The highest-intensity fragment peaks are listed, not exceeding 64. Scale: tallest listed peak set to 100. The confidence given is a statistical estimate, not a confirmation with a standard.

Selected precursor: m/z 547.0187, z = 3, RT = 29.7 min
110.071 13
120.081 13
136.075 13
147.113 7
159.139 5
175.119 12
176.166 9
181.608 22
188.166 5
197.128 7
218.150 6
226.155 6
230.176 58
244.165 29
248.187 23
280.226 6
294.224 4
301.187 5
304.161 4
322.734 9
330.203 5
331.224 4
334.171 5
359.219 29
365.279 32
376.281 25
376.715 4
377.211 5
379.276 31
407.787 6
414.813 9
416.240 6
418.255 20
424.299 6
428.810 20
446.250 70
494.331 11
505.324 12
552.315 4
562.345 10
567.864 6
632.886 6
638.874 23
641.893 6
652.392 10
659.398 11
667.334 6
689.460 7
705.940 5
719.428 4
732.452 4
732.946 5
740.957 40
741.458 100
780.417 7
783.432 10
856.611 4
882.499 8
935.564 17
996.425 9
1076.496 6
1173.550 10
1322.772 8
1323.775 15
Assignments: 376.281 -> y1+, 505.324 -> y2+, 652.392 -> y3+, 783.432 -> y4+, 882.499 -> y5+, 294.224 -> b1++, 322.734 -> b2++, 379.276 -> b3++, 856.611 -> b4+, 428.810 -> b4++, 494.331 -> b5++, 567.864 -> b6++, 120.081 -> imm(F)
Peptide candidates:
1. (tmt)-K(tmt)GIVMFEK(tmt)	99%
Modifications: a TMT 6/10/11-plex tag on the N-terminus, a TMT 6/10/11-plex tag on K1 and a TMT 6/10/11-plex tag on K8
Molecular formula: C68[13C]12H134N13[15N]3O17S
Monoisotopic mass: 1638.0147 Da
Share of listed intensity explained: 18%
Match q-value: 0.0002
Observed mass: 1638.034 Da
Stretches of unproven order: none

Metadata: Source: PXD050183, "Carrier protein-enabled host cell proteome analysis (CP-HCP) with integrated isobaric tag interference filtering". Species of origin: Escherichia coli. The sample: strain: DH5-alpha; material: cell lysate digest; medium: LB broth. For digestion, trypsin was used. Recorded with HCD fragmentation (instrument: Orbitrap Fusion).